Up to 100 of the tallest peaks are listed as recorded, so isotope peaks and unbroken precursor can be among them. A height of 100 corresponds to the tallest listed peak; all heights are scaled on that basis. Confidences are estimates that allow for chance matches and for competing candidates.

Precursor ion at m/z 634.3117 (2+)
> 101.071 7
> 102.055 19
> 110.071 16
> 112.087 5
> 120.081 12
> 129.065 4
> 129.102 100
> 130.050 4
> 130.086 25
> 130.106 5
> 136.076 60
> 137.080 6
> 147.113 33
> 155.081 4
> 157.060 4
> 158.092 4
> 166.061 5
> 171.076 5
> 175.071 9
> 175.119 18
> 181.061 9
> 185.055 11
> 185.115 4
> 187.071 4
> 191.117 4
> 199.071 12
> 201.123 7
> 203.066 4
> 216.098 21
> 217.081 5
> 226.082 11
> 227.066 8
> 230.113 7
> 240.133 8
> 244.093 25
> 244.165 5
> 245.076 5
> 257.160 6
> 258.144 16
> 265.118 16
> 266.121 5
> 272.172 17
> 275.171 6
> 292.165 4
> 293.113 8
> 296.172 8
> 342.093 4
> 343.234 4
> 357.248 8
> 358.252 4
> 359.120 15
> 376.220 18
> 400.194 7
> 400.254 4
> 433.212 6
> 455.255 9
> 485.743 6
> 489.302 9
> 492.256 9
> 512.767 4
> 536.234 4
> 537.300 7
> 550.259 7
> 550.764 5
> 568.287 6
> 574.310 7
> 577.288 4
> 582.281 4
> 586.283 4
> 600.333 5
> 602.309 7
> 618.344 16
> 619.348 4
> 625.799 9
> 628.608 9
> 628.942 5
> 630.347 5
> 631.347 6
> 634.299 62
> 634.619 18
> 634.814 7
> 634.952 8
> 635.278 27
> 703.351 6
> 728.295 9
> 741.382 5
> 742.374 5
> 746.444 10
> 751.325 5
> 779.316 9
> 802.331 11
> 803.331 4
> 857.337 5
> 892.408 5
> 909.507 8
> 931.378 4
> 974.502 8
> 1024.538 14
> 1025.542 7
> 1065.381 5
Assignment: NEDYKEITQK (confidence 0.99)
Error: -0.3 ppm
Intensity explained: 49%
Backbone bonds with an ion: 9 of 9
Species: Homo sapiens
Measured neutral mass: 1266.609 Da
Order not shown by the fragments: none
Fragment annotation: 129.10 y1-H2O, 136.08 immonium Y, 147.11 y1, 130.09 y1-NH3, 244.09 b2, 216.10 a2, 102.06 immonium E, 376.22 y3, 618.34 y5, 258.14 y2-NH3, 359.12 b3, 1024.54 y8, 226.08 b2-H2O, 746.44 y6, 489.30 y4, 625.80 parent-NH3++, 779.32 b6, 455.26 y7++, 909.51 y7, 227.07 b2-NH3, 101.07 immonium Q, 1025.54 y8 isotope, 568.29 y9-H2O++, 275.17 y2, 257.16 y2-H2O, 137.08 immonium Y isotope, 130.11 y1-H2O isotope, 892.41 b7, 600.33 y5-H2O, 751.33 a6, 536.23 EDYK internal, 342.09 b3-NH3, 577.29 y9++, 512.77 y8++, 619.35 y5 isotope

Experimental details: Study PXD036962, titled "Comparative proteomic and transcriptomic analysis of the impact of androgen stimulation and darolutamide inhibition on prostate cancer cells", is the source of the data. Sample: Homo sapiens. The sample: strain: VCaP; material: prostate cancer cell line. Proteolytic enzyme: trypsin. The spectra come from Q Exactive Plus, and fragmentation was by HCD.